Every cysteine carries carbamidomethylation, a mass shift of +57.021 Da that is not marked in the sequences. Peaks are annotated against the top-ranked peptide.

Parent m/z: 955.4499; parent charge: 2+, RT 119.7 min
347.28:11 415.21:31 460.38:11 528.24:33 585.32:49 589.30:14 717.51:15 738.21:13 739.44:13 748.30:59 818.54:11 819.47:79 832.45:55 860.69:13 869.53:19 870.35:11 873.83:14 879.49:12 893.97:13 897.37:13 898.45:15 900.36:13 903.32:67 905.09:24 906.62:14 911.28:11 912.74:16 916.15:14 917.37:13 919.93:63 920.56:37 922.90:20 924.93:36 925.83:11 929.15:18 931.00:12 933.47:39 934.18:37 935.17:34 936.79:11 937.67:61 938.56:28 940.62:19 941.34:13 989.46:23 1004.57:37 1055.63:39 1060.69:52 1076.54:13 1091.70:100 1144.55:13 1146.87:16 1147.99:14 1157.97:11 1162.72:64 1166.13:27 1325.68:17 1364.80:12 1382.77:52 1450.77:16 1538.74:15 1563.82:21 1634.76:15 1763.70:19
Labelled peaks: {"347.28": "y3", "415.21": "b3", "460.38": "y4", "528.24": "b4", "585.32": "b5", "589.30": "y5", "717.51": "y6", "748.30": "b6", "819.47": "b7", "832.45": "y7", "860.69": "y16-H2O^2", "869.53": "y16^2", "903.32": "y8", "906.62": "b8", "989.46": "b9-H2O", "1004.57": "y9", "1091.70": "y10", "1144.55": "y11-H2O", "1162.72": "y11", "1325.68": "y12", "1382.77": "y13", "1450.77": "b13", "1563.82": "b14", "1634.76": "b15", "1763.70": "b16"}
Call: [+43.0058]-EEIIGYASTADQELAEK
Assignment confidence: 0.90
Modifications: carbamylation on the N-terminus | Calculated monoisotopic mass: 1908.8953 Da | Error: -5.2 ppm | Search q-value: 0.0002 | Protein's organism: Bacillus subtilis | Measured neutral mass: 1908.885 Da

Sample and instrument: The sample under study is from Bacillus subtilis subsp. subtilis str. 168. Experimental condition: strain: 168 trp+; material: cells; extract: Lys-C digest; method: LTQ Orbitrap Elite, CID. Peptide fragmentation: CID. The fragment scans are low resolution (about ±0.5 m/z).